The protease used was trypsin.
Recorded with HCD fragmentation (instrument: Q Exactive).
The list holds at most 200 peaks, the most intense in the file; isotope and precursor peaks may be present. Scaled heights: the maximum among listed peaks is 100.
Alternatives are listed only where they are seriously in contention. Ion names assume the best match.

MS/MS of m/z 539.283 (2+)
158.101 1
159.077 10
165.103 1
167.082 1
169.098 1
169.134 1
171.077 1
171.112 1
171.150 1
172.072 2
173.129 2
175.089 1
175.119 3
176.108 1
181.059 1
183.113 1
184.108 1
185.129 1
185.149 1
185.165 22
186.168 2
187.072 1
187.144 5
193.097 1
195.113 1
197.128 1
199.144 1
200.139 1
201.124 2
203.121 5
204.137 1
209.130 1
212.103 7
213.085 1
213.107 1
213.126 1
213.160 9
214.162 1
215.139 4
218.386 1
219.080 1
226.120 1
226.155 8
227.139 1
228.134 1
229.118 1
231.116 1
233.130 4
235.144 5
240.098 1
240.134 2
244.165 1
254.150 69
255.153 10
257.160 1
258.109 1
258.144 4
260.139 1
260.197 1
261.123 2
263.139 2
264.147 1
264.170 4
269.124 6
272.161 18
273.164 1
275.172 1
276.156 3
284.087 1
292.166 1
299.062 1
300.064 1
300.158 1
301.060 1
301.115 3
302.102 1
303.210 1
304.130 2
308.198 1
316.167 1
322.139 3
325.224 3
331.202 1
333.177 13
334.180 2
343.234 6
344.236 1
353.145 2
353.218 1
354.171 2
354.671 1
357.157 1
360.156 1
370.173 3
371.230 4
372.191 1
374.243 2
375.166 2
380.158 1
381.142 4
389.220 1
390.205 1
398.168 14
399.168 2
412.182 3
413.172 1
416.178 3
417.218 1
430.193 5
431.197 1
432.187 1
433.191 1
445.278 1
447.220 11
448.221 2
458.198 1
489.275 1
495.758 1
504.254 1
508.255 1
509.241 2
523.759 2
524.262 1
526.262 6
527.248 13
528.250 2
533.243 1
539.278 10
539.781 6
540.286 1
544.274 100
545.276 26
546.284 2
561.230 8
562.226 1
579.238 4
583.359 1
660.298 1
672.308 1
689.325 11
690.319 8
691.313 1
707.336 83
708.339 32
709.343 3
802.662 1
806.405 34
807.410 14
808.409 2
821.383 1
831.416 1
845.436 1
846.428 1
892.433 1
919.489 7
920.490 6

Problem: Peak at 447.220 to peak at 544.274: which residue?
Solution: Gap 97.054: proline (P), residue mass 97.053.

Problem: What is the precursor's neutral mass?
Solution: The m/z less the proton mass (1.00728), all multiplied by 2, is 1076.551 Da.

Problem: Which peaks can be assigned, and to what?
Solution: 159.077 [b2] | 172.072 [internal NG] | 184.108 [internal PN-CO] | 185.165 [internal LV-CO] | 186.168 [internal LV-CO iso1] | 187.072 [internal GE] | 187.144 [internal TL-CO] | 197.128 [internal TL-H2O] | 212.103 [internal PN] | 213.107 [internal PN iso1] | 213.160 [internal LV] | 214.162 [internal LV iso1] | 215.139 [internal TL] | 233.130 [internal YP-CO] | 235.144 [internal VY-CO] | 244.165 [a3] | 254.150 [b3-H2O] | 255.153 [b3-H2O iso1] | 258.144 [y2-H2O] | 261.123 [internal YP] | 263.139 [internal VY] | 269.124 [internal PNG] | 272.161 [b3] | 273.164 [b3 iso1] | 276.156 [y2] | 301.115 [internal NGE] | 333.177 [y3] | 334.180 [y3 iso1] | 343.234 [a4] | 344.236 [a4 iso1] | 353.218 [b4-H2O] | 354.171 [y6(2+)] | 354.671 [y6(2+) iso1] | 371.230 [b4] | 375.166 [internal YPN] | 398.168 [internal PNGE] | 399.168 [internal PNGE iso1] | 430.193 [y4-NH3] | 431.197 [y4-NH3 iso1] | 432.187 [internal YPNG] | 447.220 [y4] | 448.221 [y4 iso1] | 526.262 [y5-H2O] | 527.248 [y5-NH3] | 528.250 [y5-NH3 iso1] | 544.274 [y5] | 545.276 [y5 iso1] | 546.284 [y5 iso2] | 689.325 [y6-H2O] | 707.336 [y6] | 708.339 [y6 iso1] | 709.343 [y6 iso2] | 806.405 [y7] | 807.410 [y7 iso1] | 808.409 [y7 iso2] | 919.489 [y8] | 920.490 [y8 iso1]

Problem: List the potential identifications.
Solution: GTLVYPNGEK
Certainty: 0.99

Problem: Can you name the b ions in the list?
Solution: b2, b3 and b4.